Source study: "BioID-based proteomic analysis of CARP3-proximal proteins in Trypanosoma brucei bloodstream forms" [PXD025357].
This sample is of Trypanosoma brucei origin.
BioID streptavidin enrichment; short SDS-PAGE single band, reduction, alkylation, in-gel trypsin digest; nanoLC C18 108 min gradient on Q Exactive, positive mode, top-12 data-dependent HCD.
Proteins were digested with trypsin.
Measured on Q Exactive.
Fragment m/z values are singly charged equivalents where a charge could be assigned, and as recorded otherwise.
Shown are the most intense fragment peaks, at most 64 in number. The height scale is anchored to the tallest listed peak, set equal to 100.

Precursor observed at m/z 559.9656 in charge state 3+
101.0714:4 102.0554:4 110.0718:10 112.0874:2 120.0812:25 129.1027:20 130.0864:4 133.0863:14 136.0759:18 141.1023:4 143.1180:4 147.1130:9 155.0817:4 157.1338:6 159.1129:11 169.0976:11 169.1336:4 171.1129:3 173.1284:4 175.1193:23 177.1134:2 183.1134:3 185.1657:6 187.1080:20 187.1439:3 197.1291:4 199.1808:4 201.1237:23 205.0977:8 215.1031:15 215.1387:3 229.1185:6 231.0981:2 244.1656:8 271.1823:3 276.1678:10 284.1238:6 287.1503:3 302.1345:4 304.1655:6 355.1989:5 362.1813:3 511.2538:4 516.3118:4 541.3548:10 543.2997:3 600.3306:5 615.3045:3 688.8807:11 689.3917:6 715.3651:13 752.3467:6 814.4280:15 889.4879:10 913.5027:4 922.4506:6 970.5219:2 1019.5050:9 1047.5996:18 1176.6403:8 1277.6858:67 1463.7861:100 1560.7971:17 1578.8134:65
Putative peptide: VDSVTEYTLEPLRR
Probability correct: 99%
Alternative assignments: n/a
Modifications: none
Mass error: +1.0 ppm
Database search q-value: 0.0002
From protein: AP complex subunit beta (Tb10.6k15.2500, Q38AG0)
Observed mass: 1676.875 Da
Identified fragments: {"175.1193": "y1 +R", "541.3548": "y4 +PLR", "271.1823": "y4²⁺", "1047.5996": "y8", "1176.6403": "y9 +E", "1277.6858": "y10 +T", "688.8807": "y11²⁺ +V", "1463.7861": "y12 +S", "1578.8134": "y13 +D", "215.1031": "b2 +VD", "302.1345": "b3 +S", "1560.7971": "y13-H2O", "284.1238": "b3-H2O", "187.1080": "a2", "173.1284": "internal VT-CO", "183.1134": "internal VT-H2O", "187.1439": "internal TL-CO", "197.1291": "internal TL-H2O", "201.1237": "internal VT", "215.1387": "internal TL", "231.0981": "internal TE", "102.0554": "immonium E", "112.0874": "immonium R-NH3", "136.0759": "immonium Y"}